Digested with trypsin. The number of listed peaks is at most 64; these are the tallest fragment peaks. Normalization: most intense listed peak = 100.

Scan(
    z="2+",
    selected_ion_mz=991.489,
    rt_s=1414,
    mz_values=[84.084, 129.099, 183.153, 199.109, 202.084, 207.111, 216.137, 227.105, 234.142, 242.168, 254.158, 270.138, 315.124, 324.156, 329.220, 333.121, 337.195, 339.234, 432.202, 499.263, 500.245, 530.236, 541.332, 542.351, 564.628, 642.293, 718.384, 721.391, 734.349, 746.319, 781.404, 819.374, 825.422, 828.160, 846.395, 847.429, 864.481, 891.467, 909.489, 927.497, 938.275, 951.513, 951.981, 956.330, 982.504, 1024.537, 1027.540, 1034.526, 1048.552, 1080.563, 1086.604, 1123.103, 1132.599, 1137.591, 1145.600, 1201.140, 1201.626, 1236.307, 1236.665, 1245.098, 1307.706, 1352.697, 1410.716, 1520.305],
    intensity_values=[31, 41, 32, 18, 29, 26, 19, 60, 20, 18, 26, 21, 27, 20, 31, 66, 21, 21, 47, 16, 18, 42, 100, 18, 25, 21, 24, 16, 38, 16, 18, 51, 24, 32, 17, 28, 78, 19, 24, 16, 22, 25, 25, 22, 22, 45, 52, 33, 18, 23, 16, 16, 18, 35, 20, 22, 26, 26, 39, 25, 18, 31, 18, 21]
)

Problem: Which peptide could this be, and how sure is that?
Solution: {"SNMVDQAVLDKLETGFSK": 0.90}

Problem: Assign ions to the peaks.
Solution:
y1-H2O	129.099
b2	202.084
y2-H2O	216.137
y2	234.142
b3-H2O	315.124
b3	333.121
b4	432.202
y13++	718.384
b7	746.319
y7	781.404
y15++	825.422
y8-H2O	891.467
y8	909.489
p-H2O++	982.504
y9	1024.537
y10	1137.591
b11	1201.626
y11	1236.665
y12	1307.706

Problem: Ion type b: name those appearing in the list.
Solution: b2, b3, b4, b7 and b11.

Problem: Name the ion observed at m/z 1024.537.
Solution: The ion observed at m/z 1024.537 is y9. It represents the last 9 residues (DKLETGFSK), charge 1+.

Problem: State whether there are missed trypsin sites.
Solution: The sequence shows 1: after K11.

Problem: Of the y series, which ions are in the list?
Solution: y2, y7, y8, y9, y10, y11, y12, y13 and y15.